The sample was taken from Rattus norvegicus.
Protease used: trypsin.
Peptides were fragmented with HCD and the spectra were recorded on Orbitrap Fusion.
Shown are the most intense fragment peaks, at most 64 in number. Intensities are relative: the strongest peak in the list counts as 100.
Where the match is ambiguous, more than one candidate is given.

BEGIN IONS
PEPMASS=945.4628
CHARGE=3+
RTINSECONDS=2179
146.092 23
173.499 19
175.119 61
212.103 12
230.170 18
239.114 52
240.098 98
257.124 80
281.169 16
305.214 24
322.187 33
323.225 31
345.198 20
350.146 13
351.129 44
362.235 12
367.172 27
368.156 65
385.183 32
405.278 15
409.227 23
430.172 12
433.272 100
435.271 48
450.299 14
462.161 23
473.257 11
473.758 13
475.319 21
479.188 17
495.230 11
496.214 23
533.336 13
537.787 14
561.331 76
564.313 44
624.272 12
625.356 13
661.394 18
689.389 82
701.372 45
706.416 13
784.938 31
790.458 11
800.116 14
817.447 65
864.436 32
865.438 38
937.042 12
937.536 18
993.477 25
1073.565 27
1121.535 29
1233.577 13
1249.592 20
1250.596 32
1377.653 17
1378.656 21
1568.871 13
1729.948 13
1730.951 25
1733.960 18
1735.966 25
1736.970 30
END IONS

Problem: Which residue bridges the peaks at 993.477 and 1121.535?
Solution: The separation is 128.058, consistent with glutamine (Q) at residue mass 128.059.

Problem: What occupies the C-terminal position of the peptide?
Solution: R = arginine.

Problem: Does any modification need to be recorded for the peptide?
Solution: Yes, report a TMTpro tag on the N-terminus.

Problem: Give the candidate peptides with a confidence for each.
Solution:
1. [+304.2071]-QQQQQQQQQQQQEYHELFR, probability 99%

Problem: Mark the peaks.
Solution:
- y1, 175.119
- int QQ, 257.124
- intact tag, 305.214
- y2, 322.187
- int QQQ, 385.183
- a1, 405.278
- int EYH, 430.172
- b1, 433.272
- y3, 435.271
- a2, 533.336
- b2, 561.331
- y4, 564.313
- a3, 661.394
- b3, 689.389
- y5, 701.372
- b4, 817.447
- y6, 864.436
- y7, 993.477
- b6, 1073.565
- y8, 1121.535
- y9, 1249.592
- y10, 1377.653
- y10 13C, 1378.656

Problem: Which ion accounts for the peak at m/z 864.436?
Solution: The peak at m/z 864.436 is assigned to y6, which represents the last 6 residues (YHELFR), charge 1+.

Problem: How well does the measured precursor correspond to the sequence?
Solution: With a calculated m/z of 945.4678, the error comes to -5.3 ppm.